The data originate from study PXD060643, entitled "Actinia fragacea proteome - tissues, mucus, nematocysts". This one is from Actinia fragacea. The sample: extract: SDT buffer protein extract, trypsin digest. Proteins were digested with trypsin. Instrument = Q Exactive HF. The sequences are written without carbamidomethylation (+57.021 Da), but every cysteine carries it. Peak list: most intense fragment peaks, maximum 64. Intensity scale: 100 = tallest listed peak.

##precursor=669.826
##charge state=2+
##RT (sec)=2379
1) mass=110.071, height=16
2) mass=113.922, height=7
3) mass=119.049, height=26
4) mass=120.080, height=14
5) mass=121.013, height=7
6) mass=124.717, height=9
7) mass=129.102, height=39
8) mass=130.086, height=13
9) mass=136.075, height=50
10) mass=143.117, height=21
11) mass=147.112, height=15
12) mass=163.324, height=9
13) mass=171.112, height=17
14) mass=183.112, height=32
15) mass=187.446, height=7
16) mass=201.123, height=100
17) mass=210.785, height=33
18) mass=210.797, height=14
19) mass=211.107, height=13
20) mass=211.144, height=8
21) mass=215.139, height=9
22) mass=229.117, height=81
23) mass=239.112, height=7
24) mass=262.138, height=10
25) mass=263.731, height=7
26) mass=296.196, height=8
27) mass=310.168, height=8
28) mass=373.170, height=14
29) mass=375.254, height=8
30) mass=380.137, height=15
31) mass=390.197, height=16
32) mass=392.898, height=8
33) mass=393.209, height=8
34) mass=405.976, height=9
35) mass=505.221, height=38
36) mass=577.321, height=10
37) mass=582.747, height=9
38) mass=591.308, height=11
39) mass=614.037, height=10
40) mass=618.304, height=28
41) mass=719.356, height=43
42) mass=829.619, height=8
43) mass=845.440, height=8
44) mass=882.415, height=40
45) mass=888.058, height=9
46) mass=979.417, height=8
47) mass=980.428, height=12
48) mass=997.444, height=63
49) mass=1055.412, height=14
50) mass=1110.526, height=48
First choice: EVIDYTLDQDK
Reliability: 99%
Elemental formula: C58H91N13O23; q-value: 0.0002; Precursor neutral mass: 1337.637 Da; Order not shown by the fragments: E1-V2
Peak assignments: 129.102 [y1-H2O]; 130.086 [y1-NH3]; 136.075 [immonium Y]; 147.112 [y1]; 201.123 [a2]; 211.107 [b2-H2O]; 215.139 [int(TL)]; 229.117 [b2]; 262.138 [y2]; 373.170 [y3-NH3]; 390.197 [y3]; 505.221 [y4]; 618.304 [y5]; 719.356 [y6]; 882.415 [y7]; 997.444 [y8]; 1110.526 [y9]